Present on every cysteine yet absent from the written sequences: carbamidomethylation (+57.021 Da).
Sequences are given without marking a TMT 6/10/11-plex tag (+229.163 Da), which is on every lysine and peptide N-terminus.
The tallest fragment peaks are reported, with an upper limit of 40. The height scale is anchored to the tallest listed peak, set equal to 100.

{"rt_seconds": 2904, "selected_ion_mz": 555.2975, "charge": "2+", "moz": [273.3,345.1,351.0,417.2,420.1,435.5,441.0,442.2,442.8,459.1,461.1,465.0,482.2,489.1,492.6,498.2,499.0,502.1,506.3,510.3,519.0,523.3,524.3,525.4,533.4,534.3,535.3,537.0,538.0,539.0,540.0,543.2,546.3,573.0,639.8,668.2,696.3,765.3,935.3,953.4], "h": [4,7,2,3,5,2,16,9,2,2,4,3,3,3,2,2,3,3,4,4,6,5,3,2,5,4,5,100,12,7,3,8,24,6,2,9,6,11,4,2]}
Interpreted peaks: y(4) = 442.2; b(2) = 482.2; prec-H2O++ = 546.3; b(4) = 668.2; y(7) or b(5) = 765.3; b(7) = 935.3
Top candidate: DHGEPIGR - 98%
Modified residues: only the fixed ones
Calculated mass: 1108.5828 Da
Precursor mass error: -2.1 ppm
Bond coverage: 3 of 7
Cleavage: one end was not made by the enzyme

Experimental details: Organism of origin: Rattus norvegicus. Sample details: strain: Han Wistar (RjHan:WI); time: 12 weeks on diet; diet: CDAA and CSAA animals mixed in one TMT plex. Enzyme used for proteolysis: trypsin. Precursors were fragmented using CID; instrument: Orbitrap Fusion Lumos. MS2 resolution: low (0.5 m/z tolerance).